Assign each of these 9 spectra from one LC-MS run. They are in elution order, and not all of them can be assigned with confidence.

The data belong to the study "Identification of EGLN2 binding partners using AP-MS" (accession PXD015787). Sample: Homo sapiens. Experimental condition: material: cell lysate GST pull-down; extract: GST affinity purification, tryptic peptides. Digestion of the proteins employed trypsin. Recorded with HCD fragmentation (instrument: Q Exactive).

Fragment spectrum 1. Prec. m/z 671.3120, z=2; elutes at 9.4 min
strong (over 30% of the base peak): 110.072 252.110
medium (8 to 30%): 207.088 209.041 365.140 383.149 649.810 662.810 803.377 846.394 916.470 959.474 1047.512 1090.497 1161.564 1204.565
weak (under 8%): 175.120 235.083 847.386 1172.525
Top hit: HNMLGGC[Carbamidomethyl]PK[Carbamyl]ER
Estimated confidence: 80%
Identified fragments: 110.072 = imm H; 175.120 = y1; 235.083 = b2-NH3; 252.110 = b2; 365.140 = b3-H2O; 383.149 = b3; 662.810 = precursor-NH3++; 846.394 = y7; 959.474 = y8; 1090.497 = y9; 1204.565 = y10

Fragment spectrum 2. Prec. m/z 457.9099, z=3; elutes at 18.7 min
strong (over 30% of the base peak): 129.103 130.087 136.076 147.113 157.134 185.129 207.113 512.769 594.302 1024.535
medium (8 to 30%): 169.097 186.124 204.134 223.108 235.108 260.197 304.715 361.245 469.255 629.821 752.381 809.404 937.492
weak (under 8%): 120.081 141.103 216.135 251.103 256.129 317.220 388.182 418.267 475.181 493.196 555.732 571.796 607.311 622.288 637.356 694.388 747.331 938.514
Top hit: IAYSK[Carbamidomethyl]DFETLK
Estimated confidence: 40%
Other possibilities: IAYSKD[Carbamidomethyl]FETLK (30%); IAYSKDFE[Carbamidomethyl]TLK (5%)
Identified fragments for the first candidate: 120.081 = imm F; 129.103 = y1-H2O; 130.087 = y1-NH3; 136.076 = imm Y; 147.113 = y1; 157.134 = a2; 185.129 = b2; 207.113 = internal AY-CO; 223.108 = internal YS-CO; 235.108 = internal AY; 251.103 = internal YS; 260.197 = y2; 361.245 = y3; 388.182 = internal SK[Carbamidomethyl]D; 469.255 = y7++; 493.196 = internal DFET; 512.769 = y8++; 594.302 = y9++; 629.821 = y10++; 637.356 = y5; 752.381 = y6; 937.492 = y7; 1024.535 = y8

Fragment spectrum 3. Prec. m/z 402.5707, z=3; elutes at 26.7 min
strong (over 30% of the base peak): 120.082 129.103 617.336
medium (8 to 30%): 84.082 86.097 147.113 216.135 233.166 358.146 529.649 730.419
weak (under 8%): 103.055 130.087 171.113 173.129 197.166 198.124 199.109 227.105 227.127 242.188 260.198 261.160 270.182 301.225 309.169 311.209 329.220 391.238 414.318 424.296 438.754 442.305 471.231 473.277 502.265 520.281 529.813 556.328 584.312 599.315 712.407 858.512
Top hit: FLSKLPEMLK
Estimated confidence: 99%
Elemental formula: C57H96N12O14S; Bonds covered: 9 of 9; Stretches of unproven order: none
Identified fragments: 84.082 = imm K-NH3; 86.097 = imm L/I; 120.082 = imm F; 129.103 = y1-H2O; 130.087 = y1-NH3; 147.113 = y1; 198.124 = internal SK-H2O; 199.109 = internal PE-CO; 216.135 = internal SK; 227.105 = internal PE; 233.166 = a2; 242.188 = y2-H2O; 260.198 = y2; 261.160 = b2; 309.169 = y5++; 311.209 = internal LSK-H2O; 329.220 = internal LSK; 358.146 = internal PEM; 391.238 = y3; 442.305 = internal LSKL; 471.231 = internal LPEM; 473.277 = y8++; 520.281 = y4; 529.813 = y9++; 617.336 = y5; 712.407 = y6-H2O; 730.419 = y6; 858.512 = y7

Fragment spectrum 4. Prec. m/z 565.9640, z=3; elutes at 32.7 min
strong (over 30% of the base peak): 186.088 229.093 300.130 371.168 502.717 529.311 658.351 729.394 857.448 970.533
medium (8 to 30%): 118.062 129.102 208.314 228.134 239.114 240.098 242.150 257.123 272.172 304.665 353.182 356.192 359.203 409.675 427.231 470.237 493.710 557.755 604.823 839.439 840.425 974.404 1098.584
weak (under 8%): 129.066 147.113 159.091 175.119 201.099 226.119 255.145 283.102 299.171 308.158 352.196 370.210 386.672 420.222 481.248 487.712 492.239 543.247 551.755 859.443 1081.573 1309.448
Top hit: [Carbamyl]-GQAAVQQLQAEGLSPR
Estimated confidence: 80%
Identified fragments: 175.119 = y1; 201.099 = a2; 228.134 = y4-NH3++; 229.093 = b2; 242.150 = internal QL; 255.145 = y2-NH3; 257.123 = internal QQ; 272.172 = y2; 283.102 = b3-NH3; 299.171 = internal AVQ; 300.130 = b3; 356.192 = y7-H2O++; 359.203 = y3; 370.210 = internal QQL; 371.168 = b4; 420.222 = y8-H2O++; 427.231 = internal AVQQ; 470.237 = b5; 529.311 = y5; 604.823 = y11-H2O++; 658.351 = y6; 729.394 = y7; 839.439 = b8; 840.425 = y8-NH3; 857.448 = y8; 970.533 = y9; 1081.573 = y10-NH3; 1098.584 = y10

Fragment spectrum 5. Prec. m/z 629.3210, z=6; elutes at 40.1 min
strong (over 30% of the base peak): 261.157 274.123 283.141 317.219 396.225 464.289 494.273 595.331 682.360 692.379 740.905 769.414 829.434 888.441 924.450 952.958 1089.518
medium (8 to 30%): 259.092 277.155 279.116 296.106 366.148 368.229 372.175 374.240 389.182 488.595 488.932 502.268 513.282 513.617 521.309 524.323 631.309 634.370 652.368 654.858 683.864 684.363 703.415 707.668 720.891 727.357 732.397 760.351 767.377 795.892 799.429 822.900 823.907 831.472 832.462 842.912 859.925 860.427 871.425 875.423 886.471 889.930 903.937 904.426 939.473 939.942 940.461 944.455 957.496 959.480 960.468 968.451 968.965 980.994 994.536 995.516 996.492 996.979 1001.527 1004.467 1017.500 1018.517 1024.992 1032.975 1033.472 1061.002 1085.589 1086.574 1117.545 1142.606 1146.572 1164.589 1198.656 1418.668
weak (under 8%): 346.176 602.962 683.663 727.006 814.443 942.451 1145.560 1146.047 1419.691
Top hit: LC[Carbamidomethyl]YSSDHEK[Carbamidomethyl]LKPQYLEELPGQLKQFSMFLGK
Estimated confidence: 20%
Other possibilities: LC[Carbamidomethyl]YSSDHEKLK[Carbamidomethyl]PQYLEELPGQLKQFSMFLGK (20%); LC[Carbamidomethyl]YSSDH[Carbamidomethyl]EKLKPQYLEELPGQLKQFSMFLGK (15%); LC[Carbamidomethyl]YSSD[Carbamidomethyl]HEKLKPQYLEELPGQLKQFSMFLGK (10%)
Identified fragments for the first candidate: 274.123 = b2; 283.141 = internal PGQ; 317.219 = y3; 366.148 = internal FSM; 372.175 = internal LEE; 389.182 = internal PQY; 396.225 = internal LPGQ; 464.289 = y4; 494.273 = y13+++; 502.268 = internal PQYL; 524.323 = internal PGQLK; 595.331 = y5; 602.962 = b14+++; 631.309 = internal PQYLE; 654.858 = y11-H2O++; 682.360 = y6; 683.663 = b16+++; 683.864 = y12-NH3++; 684.363 = y12-NH3++ M+1; 692.379 = y12++; 732.397 = y13-NH3++; 740.905 = y13++; 760.351 = internal PQYLEE; 829.434 = y7; 903.937 = b14++; 939.473 = y8-H2O; 940.461 = y8-NH3; 957.496 = y8; 960.468 = b15++; 1024.992 = b16++; 1085.589 = y9; 1089.518 = b17++; 1146.047 = b18++; 1198.656 = y10; 1418.668 = b11

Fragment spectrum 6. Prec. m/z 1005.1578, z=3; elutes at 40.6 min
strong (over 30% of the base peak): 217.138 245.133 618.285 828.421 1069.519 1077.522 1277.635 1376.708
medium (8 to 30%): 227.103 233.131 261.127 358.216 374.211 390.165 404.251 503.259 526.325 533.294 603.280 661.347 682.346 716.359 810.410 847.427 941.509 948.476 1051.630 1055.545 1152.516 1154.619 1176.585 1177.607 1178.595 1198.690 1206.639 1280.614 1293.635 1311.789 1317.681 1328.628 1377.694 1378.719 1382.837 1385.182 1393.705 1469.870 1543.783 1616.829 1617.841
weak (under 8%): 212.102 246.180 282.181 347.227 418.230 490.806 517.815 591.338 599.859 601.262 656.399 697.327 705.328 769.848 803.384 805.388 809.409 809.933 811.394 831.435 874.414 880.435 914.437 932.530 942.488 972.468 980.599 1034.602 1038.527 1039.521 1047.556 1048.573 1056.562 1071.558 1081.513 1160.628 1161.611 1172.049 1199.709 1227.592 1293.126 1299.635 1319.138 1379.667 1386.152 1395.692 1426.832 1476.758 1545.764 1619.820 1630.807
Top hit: MLLADQGQSWKEEVVTVETWQEGSLK and a sodium ion in place of a proton (+21.982 Da), position not fixed by the fragments
Estimated confidence: 90%
Identified fragments: 217.138 = a2; 245.133 = b2; 347.227 = y3; 358.216 = b3; 404.251 = y4; 533.294 = y5; 661.347 = y6; 705.328 = b12++; 769.848 = b13++; 847.427 = y7; 942.488 = y16++; 948.476 = y8; 1077.522 = y9; 1176.585 = y10; 1277.635 = y11; 1293.126 = y22++; 1293.635 = y22++ M+1; 1328.628 = y23++; 1376.708 = y12; 1385.182 = y24++

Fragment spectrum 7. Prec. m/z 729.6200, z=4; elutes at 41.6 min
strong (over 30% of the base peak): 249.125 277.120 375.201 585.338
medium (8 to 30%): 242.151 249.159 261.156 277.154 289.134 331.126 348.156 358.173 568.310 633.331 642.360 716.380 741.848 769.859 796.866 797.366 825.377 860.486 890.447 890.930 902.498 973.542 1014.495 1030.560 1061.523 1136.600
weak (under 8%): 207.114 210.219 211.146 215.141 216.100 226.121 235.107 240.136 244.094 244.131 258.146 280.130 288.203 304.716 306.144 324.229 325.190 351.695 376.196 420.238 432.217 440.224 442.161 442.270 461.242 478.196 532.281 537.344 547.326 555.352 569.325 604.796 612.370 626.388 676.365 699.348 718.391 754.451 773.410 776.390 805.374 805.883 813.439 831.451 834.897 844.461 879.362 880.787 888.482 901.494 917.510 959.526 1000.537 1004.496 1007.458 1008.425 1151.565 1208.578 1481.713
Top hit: FEALEKIAAYLQSDQFC[Carbamidomethyl]K[Carbamidomethyl]MPINNK
Estimated confidence: 70%
Identified fragments: 207.114 = internal AY-CO; 211.146 = internal PI; 216.100 = internal QS; 235.107 = internal AY; 240.136 = internal EK-H2O; 242.151 = internal LQ; 244.094 = internal DQ; 244.131 = y2-NH3; 249.125 = a2; 249.159 = internal YL-CO; 258.146 = internal EK; 261.156 = y2; 277.120 = b2; 277.154 = internal YL; 306.144 = internal AAY; 325.190 = internal PIN; 331.126 = internal QSD; 348.156 = b3; 358.173 = y3-NH3; 375.201 = y3; 442.270 = internal ALEK; 461.242 = b4; 478.196 = internal SDQF; 568.310 = y5-NH3; 585.338 = y5; 604.796 = y9++; 699.348 = y6-NH3; 716.380 = y6; 718.391 = b6; 769.859 = y12++; 813.439 = b7-H2O; 825.377 = y13-NH3++; 831.451 = b7; 890.447 = y14++; 901.494 = y7; 902.498 = b8; 973.542 = b9; 1061.523 = y8; 1136.600 = b10; 1208.578 = y9

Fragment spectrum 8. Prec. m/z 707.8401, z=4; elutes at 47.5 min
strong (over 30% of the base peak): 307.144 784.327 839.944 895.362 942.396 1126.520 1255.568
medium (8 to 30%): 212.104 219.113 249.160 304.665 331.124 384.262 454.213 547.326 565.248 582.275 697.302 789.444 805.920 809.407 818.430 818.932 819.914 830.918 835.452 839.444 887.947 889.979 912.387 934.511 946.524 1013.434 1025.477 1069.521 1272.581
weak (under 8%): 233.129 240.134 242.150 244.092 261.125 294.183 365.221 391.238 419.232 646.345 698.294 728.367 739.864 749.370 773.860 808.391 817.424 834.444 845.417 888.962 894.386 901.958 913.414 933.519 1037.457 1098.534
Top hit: AFMC[Carbamidomethyl]RFEALEKIAAYLQSDQFC[Carbamidomethyl]K with an M+2 precursor
Estimated confidence: 99%
Elemental formula: C126H192N32O36S3; Bonds covered: 13 of 22; Stretches of unproven order: A1-F2, M3-E7, K11-A14, C22-K23
Identified fragments: 219.113 = b2; 242.150 = internal LQ; 244.092 = internal DQ; 307.144 = y2; 331.124 = internal QSD; 384.262 = internal KIAA; 419.232 = internal IAAY; 454.213 = y3; 565.248 = y4-NH3; 582.275 = y4; 697.302 = y5; 739.864 = b12-H2O++; 784.327 = y6; 819.914 = b14++; 894.386 = y7-H2O; 895.362 = y7-NH3; 912.387 = y7; 942.396 = b7; 1013.434 = b8; 1025.477 = y8; 1126.520 = b9; 1255.568 = b10

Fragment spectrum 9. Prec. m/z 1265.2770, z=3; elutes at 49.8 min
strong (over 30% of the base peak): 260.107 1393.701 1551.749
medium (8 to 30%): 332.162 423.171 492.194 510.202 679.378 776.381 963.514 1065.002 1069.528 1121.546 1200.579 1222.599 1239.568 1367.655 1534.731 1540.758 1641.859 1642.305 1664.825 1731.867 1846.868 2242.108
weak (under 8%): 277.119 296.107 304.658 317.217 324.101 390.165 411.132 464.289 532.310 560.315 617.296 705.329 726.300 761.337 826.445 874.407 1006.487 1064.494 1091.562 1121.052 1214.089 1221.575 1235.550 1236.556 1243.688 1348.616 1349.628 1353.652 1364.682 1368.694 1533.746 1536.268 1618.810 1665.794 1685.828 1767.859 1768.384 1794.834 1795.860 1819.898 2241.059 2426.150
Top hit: VC[Carbamidomethyl]YSPDFEKLKPEYLEELPTMMQHFSQFLGK with an M+2 precursor
Estimated confidence: 99%
Elemental formula: C174H259N39O50S3; Bonds covered: 17 of 30; Stretches of unproven order: P5-L10, P12-E17, P19-T20, S26-Q27, G30-K31
Identified fragments: 260.107 = b2; 277.119 = internal FE; 296.107 = internal C[Carbamidomethyl]Y-CO; 317.217 = y3; 324.101 = internal C[Carbamidomethyl]Y; 390.165 = internal PEY; 411.132 = internal C[Carbamidomethyl]YS; 423.171 = b3; 464.289 = y4; 492.194 = b4-H2O; 510.202 = b4; 617.296 = internal PDFEK; 679.378 = y6; 761.337 = internal PEYLEE; 776.381 = y13++; 826.445 = y7; 963.514 = y8; 1064.494 = b17++; 1065.002 = b17++ M+1; 1091.562 = y9; 1121.052 = b18++; 1121.546 = b18++ M+1; 1221.575 = b10-H2O; 1222.599 = y10; 1239.568 = b10; 1353.652 = y11; 1367.655 = b11; 1533.746 = y13-H2O; 1534.731 = y13-NH3; 1551.749 = y13; 1664.825 = y14; 1794.834 = b29++; 1846.868 = y30++; 2241.059 = b18